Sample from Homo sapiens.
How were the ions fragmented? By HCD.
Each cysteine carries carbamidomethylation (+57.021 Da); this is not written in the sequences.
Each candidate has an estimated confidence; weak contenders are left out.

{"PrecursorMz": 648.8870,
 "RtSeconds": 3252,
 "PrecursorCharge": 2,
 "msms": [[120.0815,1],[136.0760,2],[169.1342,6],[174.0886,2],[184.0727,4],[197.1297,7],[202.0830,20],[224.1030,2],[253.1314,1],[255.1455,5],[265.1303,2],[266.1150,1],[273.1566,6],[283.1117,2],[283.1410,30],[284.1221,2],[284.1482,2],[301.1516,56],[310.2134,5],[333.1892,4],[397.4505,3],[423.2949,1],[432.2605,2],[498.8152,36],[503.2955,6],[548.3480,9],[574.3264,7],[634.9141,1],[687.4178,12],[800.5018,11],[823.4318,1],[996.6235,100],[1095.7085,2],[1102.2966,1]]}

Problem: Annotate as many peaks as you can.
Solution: y3 +GTR = 333.19; y4 +V = 432.26; y5 +A = 503.30; y7 +IA = 687.42; y8 +I = 800.50; y10 +PV = 996.62; y10(2+) = 498.82; y11(2+) +V = 548.35; b2 +NS = 202.08; b3 +V = 301.15; b2-H2O = 184.07; b3-H2O = 283.14; b3-NH3 = 284.12; a2 = 174.09; a3 = 273.16; internal VP-CO = 169.13; internal VP = 197.13; internal PVI = 310.21; internal PVII = 423.29

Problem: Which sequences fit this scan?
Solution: NSVPVIIAAVGTR (99%)

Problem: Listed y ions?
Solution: y3, y4, y5, y7, y8, y10 and y11.

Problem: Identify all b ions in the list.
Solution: b2 and b3.